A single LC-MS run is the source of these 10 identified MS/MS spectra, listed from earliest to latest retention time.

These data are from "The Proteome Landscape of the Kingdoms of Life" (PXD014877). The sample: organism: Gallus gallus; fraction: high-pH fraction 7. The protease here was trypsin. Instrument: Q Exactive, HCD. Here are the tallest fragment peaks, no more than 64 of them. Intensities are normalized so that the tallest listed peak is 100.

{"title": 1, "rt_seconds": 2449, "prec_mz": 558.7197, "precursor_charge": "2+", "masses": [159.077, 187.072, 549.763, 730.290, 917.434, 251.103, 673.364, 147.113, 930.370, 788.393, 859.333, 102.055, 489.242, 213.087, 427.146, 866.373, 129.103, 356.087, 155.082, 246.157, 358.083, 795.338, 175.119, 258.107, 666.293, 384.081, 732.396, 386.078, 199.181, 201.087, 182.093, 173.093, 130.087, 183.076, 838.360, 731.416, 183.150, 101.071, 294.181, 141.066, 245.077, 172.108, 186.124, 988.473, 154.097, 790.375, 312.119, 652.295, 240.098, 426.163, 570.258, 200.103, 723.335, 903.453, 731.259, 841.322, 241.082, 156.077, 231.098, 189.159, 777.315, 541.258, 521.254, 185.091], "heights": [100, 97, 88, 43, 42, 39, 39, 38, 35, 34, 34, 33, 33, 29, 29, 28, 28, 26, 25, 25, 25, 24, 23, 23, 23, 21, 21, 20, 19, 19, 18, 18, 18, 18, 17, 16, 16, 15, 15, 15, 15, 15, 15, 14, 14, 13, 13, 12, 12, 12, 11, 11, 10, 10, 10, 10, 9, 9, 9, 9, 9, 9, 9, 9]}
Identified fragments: 147.113 -> y1 +K, 294.181 -> y2 +F, 570.258 -> y4 +M(ox)E, 730.290 -> y5 +C(cam), 859.333 -> y6 +E, 930.370 -> y7 +A, 187.072 -> b2 +DA, 258.107 -> b3 +A, 129.103 -> y1-H2O, 130.087 -> y1-NH3, 666.293 -> y5-CH4SO, 795.338 -> y6-CH4SO, 841.322 -> y6-H2O, 866.373 -> y7-CH4SO, 240.098 -> b3-H2O, 159.077 -> a2, 102.055 -> imm E
Suggested sequence: DAAEC(cam)M(ox)EFK
P(correct): 99%
Protein match: Family with sequence similarity 129 member A (FAM129A, A0A8V0YCB0) | Observed mass: 1115.425 Da

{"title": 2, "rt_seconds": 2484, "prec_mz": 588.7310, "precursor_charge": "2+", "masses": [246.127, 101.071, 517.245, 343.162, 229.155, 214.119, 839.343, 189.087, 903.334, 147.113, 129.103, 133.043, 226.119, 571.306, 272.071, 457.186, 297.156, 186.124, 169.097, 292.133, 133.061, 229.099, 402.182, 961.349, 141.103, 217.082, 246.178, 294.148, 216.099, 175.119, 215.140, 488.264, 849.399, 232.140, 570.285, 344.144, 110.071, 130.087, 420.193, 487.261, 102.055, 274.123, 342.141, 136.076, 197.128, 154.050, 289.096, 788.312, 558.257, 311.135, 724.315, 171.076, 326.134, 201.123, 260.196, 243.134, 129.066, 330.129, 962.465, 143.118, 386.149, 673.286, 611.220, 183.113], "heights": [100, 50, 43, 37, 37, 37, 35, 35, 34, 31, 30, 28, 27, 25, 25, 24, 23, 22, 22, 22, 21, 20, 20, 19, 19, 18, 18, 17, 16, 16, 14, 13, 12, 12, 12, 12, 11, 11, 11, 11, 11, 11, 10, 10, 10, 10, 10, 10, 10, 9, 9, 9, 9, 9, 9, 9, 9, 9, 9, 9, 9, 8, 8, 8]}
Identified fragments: 147.113 -> y1 +K, 294.148 -> y2 +M(ox), 558.257 -> y4 +TY, 673.286 -> y5 +D, 788.312 -> y6 +D, 903.334 -> y7 +D, 274.123 -> b2 +C(cam)L, 129.103 -> y1-H2O, 130.087 -> y1-NH3, 724.315 -> y6-CH4SO, 386.149 -> y6-NH3²⁺, 839.343 -> y7-CH4SO, 133.043 -> a1, 246.127 -> a2, 344.144 -> int. LDD, 136.076 -> imm Y
Suggested sequence: C(cam)LDDDTYM(ox)K
P(correct): 99%
Observed mass: 1175.447 Da

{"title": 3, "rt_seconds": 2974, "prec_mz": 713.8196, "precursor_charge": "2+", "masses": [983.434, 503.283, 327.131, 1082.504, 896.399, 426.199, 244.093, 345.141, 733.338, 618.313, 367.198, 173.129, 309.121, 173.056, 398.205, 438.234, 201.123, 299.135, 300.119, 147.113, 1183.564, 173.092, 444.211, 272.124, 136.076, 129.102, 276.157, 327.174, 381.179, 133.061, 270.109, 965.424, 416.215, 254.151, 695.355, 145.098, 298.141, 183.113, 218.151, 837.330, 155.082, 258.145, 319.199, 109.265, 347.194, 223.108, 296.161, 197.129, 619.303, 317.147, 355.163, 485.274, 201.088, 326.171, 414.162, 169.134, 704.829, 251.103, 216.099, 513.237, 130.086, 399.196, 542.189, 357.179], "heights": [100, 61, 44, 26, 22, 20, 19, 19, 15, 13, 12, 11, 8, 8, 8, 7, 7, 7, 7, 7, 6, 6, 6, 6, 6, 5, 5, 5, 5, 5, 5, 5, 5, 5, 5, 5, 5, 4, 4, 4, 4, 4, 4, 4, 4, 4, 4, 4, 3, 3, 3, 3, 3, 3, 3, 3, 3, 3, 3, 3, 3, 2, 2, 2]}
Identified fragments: 147.113 -> y1 +K, 218.151 -> y2 +A, 319.199 -> y3 +T, 503.283 -> y5 +PS, 618.313 -> y6 +D, 733.338 -> y7 +D, 896.399 -> y8 +Y, 983.434 -> y9 +S, 1082.504 -> y10 +V, 173.056 -> b2 +GD, 244.093 -> b3 +A, 345.141 -> b4 +T, 444.211 -> b5 +V, 129.102 -> y1-H2O, 130.086 -> y1-NH3, 201.123 -> y2-NH3, 485.274 -> y5-H2O, 965.424 -> y9-H2O, 327.131 -> b4-H2O, 426.199 -> b5-H2O, 513.237 -> b6-H2O, 216.099 -> a3, 317.147 -> a4, 416.215 -> a5, 145.098 -> int. AT-CO, 155.082 -> int. AT-H2O, 173.092 -> int. AT, 223.108 -> int. SY-CO, 251.103 -> int. SY, 300.119 -> int. DPS, 357.179 -> int. PSTA, 136.076 -> imm Y
Suggested sequence: GDATVSYDDPSTAK
P(correct): 99%
Observed mass: 1425.625 Da

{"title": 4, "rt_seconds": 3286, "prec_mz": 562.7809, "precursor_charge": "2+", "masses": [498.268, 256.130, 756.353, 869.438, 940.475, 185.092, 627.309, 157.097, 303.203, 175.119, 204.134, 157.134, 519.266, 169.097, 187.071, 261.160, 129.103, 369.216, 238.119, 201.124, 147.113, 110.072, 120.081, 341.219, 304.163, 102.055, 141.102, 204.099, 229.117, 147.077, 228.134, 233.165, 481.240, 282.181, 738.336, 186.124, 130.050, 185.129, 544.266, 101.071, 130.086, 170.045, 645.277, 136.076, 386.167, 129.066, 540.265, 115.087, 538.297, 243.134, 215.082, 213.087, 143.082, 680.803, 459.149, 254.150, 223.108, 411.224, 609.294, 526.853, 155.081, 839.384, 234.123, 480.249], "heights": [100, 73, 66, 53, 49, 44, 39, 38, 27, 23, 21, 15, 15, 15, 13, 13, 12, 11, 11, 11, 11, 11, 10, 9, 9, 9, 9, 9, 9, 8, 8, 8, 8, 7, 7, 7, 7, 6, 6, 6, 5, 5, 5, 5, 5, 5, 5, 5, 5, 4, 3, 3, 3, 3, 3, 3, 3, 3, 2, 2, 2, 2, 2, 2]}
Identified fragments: 175.119 -> y1 +R, 304.163 -> y2 +E, 498.268 -> y4 +PP, 756.353 -> y6 +EE, 869.438 -> y7 +L, 940.475 -> y8 +A, 519.266 -> y9²⁺ +P, 185.092 -> b2 +SP, 256.130 -> b3 +A, 369.216 -> b4 +L, 481.240 -> y4-NH3, 738.336 -> y6-H2O, 238.119 -> b3-H2O, 480.249 -> b5-H2O, 609.294 -> b6-H2O, 157.097 -> a2, 228.134 -> a3, 341.219 -> a4, 141.102 -> int. PA-CO, 157.134 -> int. AL-CO, 169.097 -> int. PA, 185.129 -> int. AL, 243.134 -> int. LE, 282.181 -> int. PAL, 411.224 -> int. PALE, 540.265 -> int. PALEE, 102.055 -> imm E
Suggested sequence: SPALEEPPER
P(correct): 99%
Protein match: Regulator of chromosome condensation (RCC1, A0A8V0Z0C9) | Observed mass: 1123.547 Da

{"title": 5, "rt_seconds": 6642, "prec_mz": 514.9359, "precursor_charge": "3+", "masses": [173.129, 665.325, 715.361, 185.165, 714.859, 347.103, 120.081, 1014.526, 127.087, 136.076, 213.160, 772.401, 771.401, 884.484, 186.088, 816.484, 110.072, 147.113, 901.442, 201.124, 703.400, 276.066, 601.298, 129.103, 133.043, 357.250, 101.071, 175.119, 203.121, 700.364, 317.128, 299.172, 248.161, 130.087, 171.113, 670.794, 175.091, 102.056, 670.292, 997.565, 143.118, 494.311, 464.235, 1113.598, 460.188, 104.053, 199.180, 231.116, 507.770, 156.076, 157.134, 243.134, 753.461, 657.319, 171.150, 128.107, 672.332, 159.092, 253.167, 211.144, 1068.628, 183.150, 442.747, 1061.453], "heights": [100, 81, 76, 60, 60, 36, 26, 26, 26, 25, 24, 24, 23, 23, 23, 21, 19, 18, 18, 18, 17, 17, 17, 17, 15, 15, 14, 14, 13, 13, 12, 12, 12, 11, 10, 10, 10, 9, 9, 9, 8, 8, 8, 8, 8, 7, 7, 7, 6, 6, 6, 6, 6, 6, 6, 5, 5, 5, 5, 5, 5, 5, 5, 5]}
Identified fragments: 147.113 -> y1 +K, 357.250 -> y3 +PL, 494.311 -> y4 +H, 772.401 -> y6 +YD, 901.442 -> y7 +E, 1014.526 -> y8 +L, 507.770 -> y8²⁺, 1113.598 -> y9 +V, 715.361 -> y12²⁺ +GQM, 171.113 -> b2 +LG, 299.172 -> b3 +Q, 771.401 -> b7, 129.103 -> y1-H2O, 130.087 -> y1-NH3, 143.118 -> a2, 317.128 -> int. GQM, 101.071 -> imm Q, 102.056 -> imm E, 104.053 -> imm M, 110.072 -> imm H, 136.076 -> imm Y
Suggested sequence: LGQMVLEYDHPLK
P(correct): 99%
Observed mass: 1541.786 Da

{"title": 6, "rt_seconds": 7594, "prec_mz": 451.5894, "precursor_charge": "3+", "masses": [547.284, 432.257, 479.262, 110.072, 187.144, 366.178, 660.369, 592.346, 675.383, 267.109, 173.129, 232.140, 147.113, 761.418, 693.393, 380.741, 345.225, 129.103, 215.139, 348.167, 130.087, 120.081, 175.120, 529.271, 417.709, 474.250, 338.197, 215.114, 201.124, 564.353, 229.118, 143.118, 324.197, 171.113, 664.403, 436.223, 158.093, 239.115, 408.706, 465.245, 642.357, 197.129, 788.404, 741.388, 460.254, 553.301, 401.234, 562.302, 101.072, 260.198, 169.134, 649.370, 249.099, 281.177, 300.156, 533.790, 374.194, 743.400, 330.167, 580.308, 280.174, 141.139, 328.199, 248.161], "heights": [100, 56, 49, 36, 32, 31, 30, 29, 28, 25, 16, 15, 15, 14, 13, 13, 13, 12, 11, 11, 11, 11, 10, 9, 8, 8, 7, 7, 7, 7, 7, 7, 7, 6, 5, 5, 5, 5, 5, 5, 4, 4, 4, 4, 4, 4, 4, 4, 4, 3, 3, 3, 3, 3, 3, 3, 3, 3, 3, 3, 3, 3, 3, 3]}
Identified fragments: 175.120 -> y1 +R, 232.140 -> y2 +G, 345.225 -> y3 +L, 432.257 -> y4 +S, 547.284 -> y5 +D, 660.369 -> y6 +L, 761.418 -> y7 +T, 267.109 -> b2 +HE, 366.178 -> b3 +V, 479.262 -> b4 +L, 592.346 -> b5 +L, 693.393 -> b6 +T, 158.093 -> y1-NH3, 215.114 -> y2-NH3, 328.199 -> y3-NH3, 529.271 -> y5-H2O, 642.357 -> y6-H2O, 743.400 -> y7-H2O, 249.099 -> b2-H2O, 348.167 -> b3-H2O, 675.383 -> b6-H2O, 338.197 -> b6-H2O²⁺, 239.115 -> a2, 564.353 -> a5, 143.118 -> int. LG-CO, 171.113 -> int. LG, 173.129 -> int. SL-CO, 187.144 -> int. LT-CO, 197.129 -> int. LT-H2O, 201.124 -> int. SL, 215.139 -> int. LT, 229.118 -> int. EV, 330.167 -> int. TLD, 110.072 -> imm H
Suggested sequence: HEVLLTLDSLGR
P(correct): 99%
Protein match: Armadillo repeat containing 6 (ARMC6, A0A8V1AHQ0) | Observed mass: 1351.746 Da

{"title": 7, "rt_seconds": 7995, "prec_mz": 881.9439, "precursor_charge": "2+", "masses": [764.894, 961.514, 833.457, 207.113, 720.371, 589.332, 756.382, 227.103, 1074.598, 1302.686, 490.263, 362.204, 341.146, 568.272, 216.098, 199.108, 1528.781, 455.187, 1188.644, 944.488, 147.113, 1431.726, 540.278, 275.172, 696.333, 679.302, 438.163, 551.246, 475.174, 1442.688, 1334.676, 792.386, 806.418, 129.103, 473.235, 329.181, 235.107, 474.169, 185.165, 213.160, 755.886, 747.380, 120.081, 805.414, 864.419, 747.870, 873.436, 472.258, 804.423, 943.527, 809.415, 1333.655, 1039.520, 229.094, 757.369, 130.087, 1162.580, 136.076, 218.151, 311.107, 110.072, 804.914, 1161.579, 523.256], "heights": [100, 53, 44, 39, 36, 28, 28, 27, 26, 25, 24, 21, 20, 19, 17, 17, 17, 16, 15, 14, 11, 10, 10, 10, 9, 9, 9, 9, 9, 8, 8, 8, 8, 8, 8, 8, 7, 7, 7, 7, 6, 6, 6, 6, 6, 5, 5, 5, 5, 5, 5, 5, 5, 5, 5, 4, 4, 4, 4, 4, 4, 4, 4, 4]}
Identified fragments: 147.113 -> y1 +K, 218.151 -> y2 +A, 275.172 -> y3 +G, 362.204 -> y4 +S, 490.263 -> y5 +Q, 589.332 -> y6 +V, 720.371 -> y7 +M, 833.457 -> y8 +L, 961.514 -> y9 +Q, 1074.598 -> y10 +L, 1188.644 -> y11 +N, 1302.686 -> y12 +N, 1431.726 -> y13 +E, 1528.781 -> y14 +P, 764.894 -> y14²⁺, 235.107 -> b2 +SF, 129.103 -> y1-H2O, 130.087 -> y1-NH3, 473.235 -> y5-NH3, 944.488 -> y9-NH3, 755.886 -> y14-H2O²⁺, 756.382 -> y14-NH3²⁺, 207.113 -> a2, 873.436 -> precursor-NH3²⁺, 199.108 -> int. PE-CO, 216.098 -> int. QS, 227.103 -> int. PE, 229.094 -> int. NN, 341.146 -> int. PEN, 455.187 -> int. PENN, 472.258 -> int. QLMV, 568.272 -> int. PENNL, 696.333 -> int. PENNLQ, 120.081 -> imm F
Suggested sequence: SFPENNLQLMVQSGAK
P(correct): 99%
Protein match: DNA-directed RNA polymerase subunit (POLR1A, A0A8V0ZAD3) | Observed mass: 1761.873 Da

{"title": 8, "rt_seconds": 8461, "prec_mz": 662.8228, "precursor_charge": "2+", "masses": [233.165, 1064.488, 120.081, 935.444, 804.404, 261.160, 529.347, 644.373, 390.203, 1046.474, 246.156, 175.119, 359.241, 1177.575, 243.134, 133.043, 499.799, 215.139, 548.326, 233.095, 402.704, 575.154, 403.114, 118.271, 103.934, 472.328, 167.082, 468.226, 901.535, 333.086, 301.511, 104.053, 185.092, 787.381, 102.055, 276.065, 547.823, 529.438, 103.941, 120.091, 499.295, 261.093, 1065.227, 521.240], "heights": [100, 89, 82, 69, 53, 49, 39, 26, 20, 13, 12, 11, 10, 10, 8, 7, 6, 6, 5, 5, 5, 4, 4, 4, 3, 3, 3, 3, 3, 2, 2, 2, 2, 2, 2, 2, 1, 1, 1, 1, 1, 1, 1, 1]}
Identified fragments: 175.119 -> y1 +R, 246.156 -> y2 +A, 359.241 -> y3 +L, 472.328 -> y4 +L, 529.347 -> y5 +G, 644.373 -> y6 +D, 804.404 -> y7 +C(cam), 402.704 -> y7²⁺, 935.444 -> y8 +M, 468.226 -> y8²⁺, 1064.488 -> y9 +E, 1177.575 -> y10 +L, 261.160 -> b2 +FL, 390.203 -> b3 +E, 521.240 -> b4 +M, 787.381 -> y7-NH3, 1046.474 -> y9-H2O, 233.165 -> a2, 215.139 -> int. LE-CO, 233.095 -> int. EM-CO, 243.134 -> int. LE, 261.093 -> int. EM, 276.065 -> int. C(cam)D, 333.086 -> int. C(cam)DG, 102.055 -> imm E, 104.053 -> imm M, 120.081 -> imm F, 133.043 -> imm C(cam)
Suggested sequence: FLEMC(cam)DGLLAR
P(correct): 99%
Protein match: Heat shock 70 kDa protein 4 (HSPA4, A0A1D5PPF8) | Observed mass: 1323.631 Da

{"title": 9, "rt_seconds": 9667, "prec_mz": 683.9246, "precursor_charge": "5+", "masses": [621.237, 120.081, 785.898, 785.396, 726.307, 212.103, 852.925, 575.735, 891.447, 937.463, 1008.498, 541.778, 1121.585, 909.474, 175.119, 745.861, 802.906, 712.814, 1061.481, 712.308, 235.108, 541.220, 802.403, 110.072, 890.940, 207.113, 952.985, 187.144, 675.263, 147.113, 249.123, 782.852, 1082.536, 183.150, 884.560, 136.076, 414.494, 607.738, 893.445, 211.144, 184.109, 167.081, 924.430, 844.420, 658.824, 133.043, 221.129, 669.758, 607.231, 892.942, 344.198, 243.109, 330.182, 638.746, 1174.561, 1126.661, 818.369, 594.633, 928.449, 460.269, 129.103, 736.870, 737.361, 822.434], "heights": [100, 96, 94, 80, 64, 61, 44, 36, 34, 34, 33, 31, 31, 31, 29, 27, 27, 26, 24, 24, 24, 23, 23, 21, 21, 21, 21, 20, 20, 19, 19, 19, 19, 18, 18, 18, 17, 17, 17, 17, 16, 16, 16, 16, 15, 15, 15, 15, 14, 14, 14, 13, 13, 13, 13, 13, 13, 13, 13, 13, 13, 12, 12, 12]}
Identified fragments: 175.119 -> y1 +R, 460.269 -> y3 +WV, 924.430 -> y7, 1061.481 -> y8 +H, 1174.561 -> y9 +I, 658.824 -> y11²⁺ +AA, 736.870 -> y13²⁺ +GV, 785.396 -> y14²⁺ +P, 890.940 -> y16²⁺ +PN, 541.220 -> b9²⁺, 621.237 -> b10²⁺ +C(cam), 414.494 -> b10³⁺, 669.758 -> b11²⁺ +P, 726.307 -> b12²⁺ +L, 782.852 -> b13²⁺ +L, 818.369 -> b14²⁺ +A, 110.072 -> imm H, 133.043 -> imm C(cam), 136.076 -> imm Y, 785.898 -> y14²⁺ 13C, 891.447 -> y16²⁺ 13C
Suggested sequence: HSTVHM(ox)DEQC(cam)PLLAPNPGVAAIHDYADWVR
P(correct): 90%
Protein match: Nuclear pore complex protein Nup98-Nup96 (NUP98, A0A8V0XI70) | Observed mass: 3414.587 Da

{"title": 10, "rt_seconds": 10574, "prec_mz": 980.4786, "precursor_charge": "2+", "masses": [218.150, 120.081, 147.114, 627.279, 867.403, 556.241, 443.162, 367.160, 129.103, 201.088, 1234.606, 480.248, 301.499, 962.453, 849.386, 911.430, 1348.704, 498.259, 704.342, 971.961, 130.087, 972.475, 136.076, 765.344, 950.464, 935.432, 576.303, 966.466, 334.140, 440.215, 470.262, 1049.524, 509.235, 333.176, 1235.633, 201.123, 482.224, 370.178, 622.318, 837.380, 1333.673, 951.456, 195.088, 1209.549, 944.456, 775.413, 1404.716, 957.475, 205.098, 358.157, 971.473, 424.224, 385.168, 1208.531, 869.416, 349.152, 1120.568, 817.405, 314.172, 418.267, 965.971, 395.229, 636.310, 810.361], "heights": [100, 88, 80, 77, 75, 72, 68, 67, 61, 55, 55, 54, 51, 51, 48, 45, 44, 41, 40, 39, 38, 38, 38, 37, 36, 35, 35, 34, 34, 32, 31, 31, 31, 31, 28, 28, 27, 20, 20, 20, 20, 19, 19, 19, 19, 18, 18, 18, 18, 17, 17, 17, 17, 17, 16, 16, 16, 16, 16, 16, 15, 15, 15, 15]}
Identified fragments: 837.380 -> y7, 950.464 -> y8 +L, 1049.524 -> y9 +V, 1120.568 -> y10 +A, 1234.606 -> y11 +N, 1333.673 -> y12 +V, 1404.716 -> y13 +A, 443.162 -> b4, 556.241 -> b5 +I, 627.279 -> b6 +A, 911.430 -> b9 +VNA, 971.473 -> precursor-H2O²⁺, 971.961 -> precursor-NH3²⁺, 314.172 -> int. AEI
Suggested sequence: (pyro)-QMAEIAVNAVLTVADM(ox)ER
P(correct): 90%
Observed mass: 1958.943 Da